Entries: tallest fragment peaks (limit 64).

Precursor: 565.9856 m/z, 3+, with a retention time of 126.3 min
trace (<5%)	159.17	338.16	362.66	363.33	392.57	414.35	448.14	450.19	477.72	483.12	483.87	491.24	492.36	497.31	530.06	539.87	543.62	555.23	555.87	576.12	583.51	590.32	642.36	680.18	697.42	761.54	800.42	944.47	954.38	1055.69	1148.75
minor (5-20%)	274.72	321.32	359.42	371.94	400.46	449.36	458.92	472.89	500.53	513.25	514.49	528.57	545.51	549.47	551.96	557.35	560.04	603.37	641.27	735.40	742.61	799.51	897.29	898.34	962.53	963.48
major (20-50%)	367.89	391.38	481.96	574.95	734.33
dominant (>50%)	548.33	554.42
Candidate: (tmt)-LAVQTGYWPLYR, 99%
Modified residues: a TMT 6/10/11-plex tag on the N-terminus | Elemental formula: C79[13C]4H123N18[15N]O19 | Mass error: +0.1 ppm | Intensity explained: 62% | Bonds covered: 9 of 11 | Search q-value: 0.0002 | Source protein: Pyruvate:ferredoxin oxidoreductase (PAPYR_13313, A0ABQ8U3Y7) | Residues: 63-74 | Precursor neutral mass: 1694.935 Da | Residues the ladder does not order: L1-A2, P9-L10
Interpreted peaks: 548.33 y4; 391.38 b6-H2O++; 734.33 y5; 574.95 b8++; 481.96 b7++; 367.89 y5++; 560.04 parent-H2O+++; 799.51 b6; 549.47 y4 M+1; 528.57 y8++; 735.40 y5 M+1; 962.53 b7; 400.46 b6++; 641.27 b4; 513.25 b3; 472.89 b7-H2O++; 449.36 y6++; 371.94 b5++; 274.72 y4++; 897.29 y6; 742.61 b5; 800.42 b6 M+1; 1055.69 y8; 477.72 y7++; 954.38 y7; 761.54 b11++; 159.17 W immonium; 414.35 b2; 338.16 y2; 1148.75 b8; 944.47 b7-H2O; 642.36 b4 M+1

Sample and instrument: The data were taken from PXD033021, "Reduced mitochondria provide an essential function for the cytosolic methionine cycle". organism=Paratrimastix pyriformis. Recorded for this sample: material: cells; tmt channels: differential centrifugation subcellular fractions (LOPIT). Protease: trypsin. Measured on Orbitrap Fusion (CID). Low-resolution MS/MS; allow 0.5 m/z on fragment masses.